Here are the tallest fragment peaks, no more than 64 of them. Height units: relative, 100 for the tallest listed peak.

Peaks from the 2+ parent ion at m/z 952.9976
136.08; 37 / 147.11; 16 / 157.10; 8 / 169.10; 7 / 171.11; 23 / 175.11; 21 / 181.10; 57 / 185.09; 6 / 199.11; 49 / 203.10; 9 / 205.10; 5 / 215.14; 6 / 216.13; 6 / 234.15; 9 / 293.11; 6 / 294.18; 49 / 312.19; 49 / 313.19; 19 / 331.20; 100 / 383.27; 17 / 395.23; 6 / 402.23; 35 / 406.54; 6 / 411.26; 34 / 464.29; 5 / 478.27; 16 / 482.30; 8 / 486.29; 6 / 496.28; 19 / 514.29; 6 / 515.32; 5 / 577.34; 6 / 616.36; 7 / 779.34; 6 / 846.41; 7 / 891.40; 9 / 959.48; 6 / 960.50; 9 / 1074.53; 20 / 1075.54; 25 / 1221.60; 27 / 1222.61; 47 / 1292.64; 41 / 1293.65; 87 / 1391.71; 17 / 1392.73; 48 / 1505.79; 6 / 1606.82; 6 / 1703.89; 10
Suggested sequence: TTPTLVAFDLDDTLAPSK
Assignment confidence: 99%
Monoisotopic mass: 1903.9779 Da; Explained intensity: 52%
Fragment matches: {"147.11": "y1", "175.11": "a2", "185.09": "b2-H2O", "203.10": "b2", "216.13": "y2-H2O", "234.15": "y2", "294.18": "PTL-H2O internal", "312.19": "PTL internal", "313.19": "y3-H2O", "331.20": "y3", "402.23": "y4", "411.26": "PTLV internal", "482.30": "PTLVA internal", "496.28": "b5-H2O", "514.29": "b5", "515.32": "y5", "616.36": "y6", "846.41": "y8", "1074.53": "y10", "1075.54": "y10 isotope", "1221.60": "y11", "1292.64": "y12", "1391.71": "y13"}

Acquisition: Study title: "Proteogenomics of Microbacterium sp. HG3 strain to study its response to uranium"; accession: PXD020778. Organism(s): Microbacterium sp. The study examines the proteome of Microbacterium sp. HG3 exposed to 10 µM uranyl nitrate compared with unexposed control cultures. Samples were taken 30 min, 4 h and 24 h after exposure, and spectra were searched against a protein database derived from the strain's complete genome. Recorded for this sample: strain: HG3. Enzyme used for proteolysis: trypsin. The mass spectrometer was Q Exactive HF.